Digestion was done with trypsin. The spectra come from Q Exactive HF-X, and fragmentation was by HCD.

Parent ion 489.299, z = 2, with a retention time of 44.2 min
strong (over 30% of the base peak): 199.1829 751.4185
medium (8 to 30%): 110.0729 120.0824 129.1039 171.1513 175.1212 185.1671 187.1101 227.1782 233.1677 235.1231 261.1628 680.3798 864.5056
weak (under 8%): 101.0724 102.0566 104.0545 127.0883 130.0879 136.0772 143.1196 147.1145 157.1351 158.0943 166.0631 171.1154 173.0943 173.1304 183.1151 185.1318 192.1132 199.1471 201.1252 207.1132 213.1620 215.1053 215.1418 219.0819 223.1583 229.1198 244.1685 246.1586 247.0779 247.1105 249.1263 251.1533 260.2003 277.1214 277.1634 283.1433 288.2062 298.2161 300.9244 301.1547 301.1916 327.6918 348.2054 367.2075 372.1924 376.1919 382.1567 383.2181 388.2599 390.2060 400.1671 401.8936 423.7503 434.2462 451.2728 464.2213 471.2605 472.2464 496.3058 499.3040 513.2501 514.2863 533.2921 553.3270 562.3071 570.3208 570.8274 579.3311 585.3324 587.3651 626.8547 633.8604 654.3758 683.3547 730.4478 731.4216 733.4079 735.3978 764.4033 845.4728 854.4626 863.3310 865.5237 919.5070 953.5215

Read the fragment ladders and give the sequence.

Precursor at m/z 489.299 and 2+, hence neutral mass 976.583 Da.

From the C-terminus, the y series, with water plus one proton (19.018) as its origin:
y1 175.1212: +156.1034 = R
y2 288.2062: +113.0850 = L/I
y3 451.2728: +163.0666 = Y
y4 579.3311: +128.0583 = Q
y5 680.3798: +101.0487 = T
y6 751.4185: +71.0387 = A
y7 864.5056: +113.0871 = L/I
From the end of the y ladder to the whole peptide (MH+): 113.09 = L/I

b ladder from the N-terminus, baseline proton = 1.007:
b2 227.1782: +226.1709 = a mass that would fit L/I + L/I
b3 298.2161: +71.0379 = A

Sequence matched: LIATQYLR (theoretical mass 976.571 Da). The masses do not tell L from I, so that choice is not read from the ladders.

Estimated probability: 99%
Ion assignments: 751.42 -> y6, 199.18 -> a2, 227.18 -> b2, 680.38 -> y5, 175.12 -> y1, 864.51 -> y7, 579.33 -> y4, 733.41 -> y6-H2O, 451.27 -> y3, 136.08 -> imm. Y, 101.07 -> imm. Q, 301.15 -> internal-ATQ, 367.21 -> y6-H2O++, 434.25 -> y3-NH3, 157.14 -> internal-IA-CO, 173.09 -> internal-AT, 423.75 -> y7-H2O++, 298.22 -> b3, 283.14 -> internal-ATQ-H2O, 288.21 -> y2, 185.13 -> internal-IA, 158.09 -> y1-NH3, 562.31 -> y4-NH3, 464.22 -> internal-ATQY